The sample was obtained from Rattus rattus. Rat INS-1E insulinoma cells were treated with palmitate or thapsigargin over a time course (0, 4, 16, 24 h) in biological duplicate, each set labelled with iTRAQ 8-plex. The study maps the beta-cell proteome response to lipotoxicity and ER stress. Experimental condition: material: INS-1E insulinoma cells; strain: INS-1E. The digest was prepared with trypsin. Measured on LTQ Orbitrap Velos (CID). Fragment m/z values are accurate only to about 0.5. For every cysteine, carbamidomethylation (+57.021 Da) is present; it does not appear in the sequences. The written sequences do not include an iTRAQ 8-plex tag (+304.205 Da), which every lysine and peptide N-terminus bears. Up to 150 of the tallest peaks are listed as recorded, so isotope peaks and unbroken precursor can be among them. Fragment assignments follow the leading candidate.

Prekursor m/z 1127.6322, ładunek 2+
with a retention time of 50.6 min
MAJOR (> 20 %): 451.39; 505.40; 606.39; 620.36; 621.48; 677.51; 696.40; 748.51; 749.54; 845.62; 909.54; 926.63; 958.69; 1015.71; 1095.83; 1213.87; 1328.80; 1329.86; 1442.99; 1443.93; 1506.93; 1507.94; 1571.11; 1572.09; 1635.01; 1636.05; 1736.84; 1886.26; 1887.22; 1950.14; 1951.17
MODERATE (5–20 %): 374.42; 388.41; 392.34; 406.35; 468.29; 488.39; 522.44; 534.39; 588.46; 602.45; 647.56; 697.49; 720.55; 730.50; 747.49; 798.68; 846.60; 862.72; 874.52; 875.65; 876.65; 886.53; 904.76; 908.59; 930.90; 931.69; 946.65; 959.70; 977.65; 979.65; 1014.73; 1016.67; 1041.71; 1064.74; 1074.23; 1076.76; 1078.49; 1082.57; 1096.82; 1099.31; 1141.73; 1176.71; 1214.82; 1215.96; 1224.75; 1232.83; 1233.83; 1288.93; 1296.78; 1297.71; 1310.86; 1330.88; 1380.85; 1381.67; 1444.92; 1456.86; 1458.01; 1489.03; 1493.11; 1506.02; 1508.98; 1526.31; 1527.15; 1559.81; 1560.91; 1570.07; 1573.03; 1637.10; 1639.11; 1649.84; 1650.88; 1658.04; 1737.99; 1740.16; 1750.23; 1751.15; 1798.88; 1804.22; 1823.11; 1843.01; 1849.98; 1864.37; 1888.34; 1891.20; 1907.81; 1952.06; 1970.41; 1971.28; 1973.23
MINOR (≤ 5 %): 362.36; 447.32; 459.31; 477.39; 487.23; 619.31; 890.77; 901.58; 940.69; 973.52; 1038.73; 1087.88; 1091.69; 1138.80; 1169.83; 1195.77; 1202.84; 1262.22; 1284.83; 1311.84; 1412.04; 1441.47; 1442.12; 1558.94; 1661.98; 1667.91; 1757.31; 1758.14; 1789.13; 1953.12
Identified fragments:
  1506.93 y11
  748.51 b5
  620.36 b3
  1328.80 b11
  1507.94 y11 isotope
  1636.05 y13 isotope
  1635.01 y13
  1329.86 b11 isotope
  958.69 b7
  845.62 b6
  926.63 y5
  1015.71 b8
  909.54 y5-NH3
  1213.87 b10
  451.39 y1
  749.54 b5 isotope
  621.48 b3 isotope
  505.40 b2
  677.51 b4
  720.55 a5
  1296.78 y9
  1297.71 y9 isotope
  730.50 b5-H2O
  1456.86 b12
  959.70 b7 isotope
  1458.01 b12 isotope
  1016.67 b8 isotope
  392.34 b1
  1214.82 b10 isotope
  1041.71 y6
  846.60 b6 isotope
  602.45 b3-H2O
  908.59 y5-H2O
  1310.86 b11-H2O
  798.68 y4
  1489.03 y11-H2O
  940.69 b7-H2O
  1195.77 b10-H2O
  477.39 a2
  1311.84 b11-H2O isotope
What it could be:
#1 SLDGAPIGVVDQSLM(ox)K, confident
Monoisotopic mass: 2253.2500 Da | Precursor mass error: -0.1 ppm | Bond coverage: 12 of 15 | Neutral mass: 2253.250 Da | Stretches of unproven order: S13-M15